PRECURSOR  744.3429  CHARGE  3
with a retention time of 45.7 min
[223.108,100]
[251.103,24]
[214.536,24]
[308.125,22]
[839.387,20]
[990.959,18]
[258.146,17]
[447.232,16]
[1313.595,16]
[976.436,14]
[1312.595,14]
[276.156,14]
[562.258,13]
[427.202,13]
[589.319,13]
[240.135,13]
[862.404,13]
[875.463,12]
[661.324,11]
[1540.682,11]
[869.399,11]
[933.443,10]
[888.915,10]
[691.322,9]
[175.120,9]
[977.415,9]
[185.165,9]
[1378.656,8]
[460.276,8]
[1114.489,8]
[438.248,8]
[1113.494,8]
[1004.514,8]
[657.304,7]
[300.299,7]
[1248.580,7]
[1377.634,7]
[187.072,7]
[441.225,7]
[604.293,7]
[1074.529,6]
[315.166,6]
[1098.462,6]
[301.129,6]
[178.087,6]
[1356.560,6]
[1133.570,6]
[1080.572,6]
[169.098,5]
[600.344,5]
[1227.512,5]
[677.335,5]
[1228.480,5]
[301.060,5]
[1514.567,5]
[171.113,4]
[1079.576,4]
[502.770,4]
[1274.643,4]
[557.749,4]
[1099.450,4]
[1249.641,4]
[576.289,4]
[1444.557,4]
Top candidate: SYGFVHYEDEESAKEAIEK [99%]
PTMs: none; Elemental formula: C99H143N23O36; Theoretical neutral mass: 2230.0066 Da; Precursor error: +0.1 ppm; Share of listed intensity explained: 49%; From protein: Polyadenylate-binding protein (PF3D7_1224300, Q8I5H4); Protein positions: 145-163; Protein's organism: Plasmodium falciparum; Measured neutral mass: 2230.007 Da
Peak labels:
- a2, 223.11
- b2, 251.10
- y2-H2O, 258.15
- y2, 276.16
- internal HY, 301.13
- b3, 308.13
- y8++, 438.25
- internal GFVH, 441.23
- y4, 460.28
- y9++, 502.77
- y5, 589.32
- b6, 691.32
- y14++, 839.39
- y15++, 888.92
- y17++, 990.96
- y9, 1004.51
- b9, 1098.46
- y10, 1133.57
- b10, 1227.51
- y11, 1248.58
- b11, 1356.56
- y12, 1377.63
- y13, 1540.68

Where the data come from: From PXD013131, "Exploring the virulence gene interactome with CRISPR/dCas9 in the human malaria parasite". Species of origin: Plasmodium falciparum 3D7. Conditions of this sample: strain: 3D7. The digestion used trypsin. Spectra were recorded on Q Exactive HF-X using HCD fragmentation.